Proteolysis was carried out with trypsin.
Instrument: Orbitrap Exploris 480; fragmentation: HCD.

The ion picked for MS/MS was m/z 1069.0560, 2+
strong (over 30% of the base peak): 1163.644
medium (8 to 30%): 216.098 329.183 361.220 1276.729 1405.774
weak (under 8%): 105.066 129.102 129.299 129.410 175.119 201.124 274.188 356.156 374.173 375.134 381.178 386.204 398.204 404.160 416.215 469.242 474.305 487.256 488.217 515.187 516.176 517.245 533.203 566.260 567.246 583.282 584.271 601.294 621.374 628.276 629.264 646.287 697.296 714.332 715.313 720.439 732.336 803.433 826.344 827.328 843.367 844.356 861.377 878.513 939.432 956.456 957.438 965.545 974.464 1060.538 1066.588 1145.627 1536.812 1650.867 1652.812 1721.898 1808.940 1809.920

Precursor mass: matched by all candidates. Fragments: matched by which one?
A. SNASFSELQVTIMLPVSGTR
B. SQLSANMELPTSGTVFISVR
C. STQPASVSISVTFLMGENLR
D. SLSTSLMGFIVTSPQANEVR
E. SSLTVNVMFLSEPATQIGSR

Select B (SQLSANMELPTSGTVFISVR). Count the b and y ions that match: 1 for A, 24 for B, 1 for C, 3 for D and 1 for E.

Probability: 0.99
Peak identities: 175.119 y_1 | 201.124 internal-LS | 216.098 b_2 | 274.188 y_2 | 329.183 b_3 | 361.220 y_3 | 374.173 internal-MEL | 375.134 internal-NME | 386.204 internal-LSAN | 398.204 b_4-H2O | 404.160 internal-SANM | 416.215 b_4 | 469.242 b_5-H2O | 474.305 y_4 | 487.256 b_5 | 488.217 internal-NMEL | 583.282 b_6-H2O | 584.271 b_6-NH3 | 601.294 b_6 | 621.374 y_5 | 714.332 b_7-H2O | 715.313 b_7-NH3 | 720.439 y_6 | 732.336 b_7 | 843.367 b_8-H2O | 844.356 b_8-NH3 | 861.377 b_8 | 878.513 y_8 | 956.456 b_9-H2O | 957.438 b_9-NH3 | 965.545 y_9 | 974.464 b_9 | 1060.538 parent-NH3++ | 1066.588 y_10 | 1145.627 y_11-H2O | 1163.644 y_11 | 1276.729 y_12 | 1405.774 y_13 | 1536.812 y_14 | 1650.867 y_15 | 1721.898 y_16 | 1808.940 y_17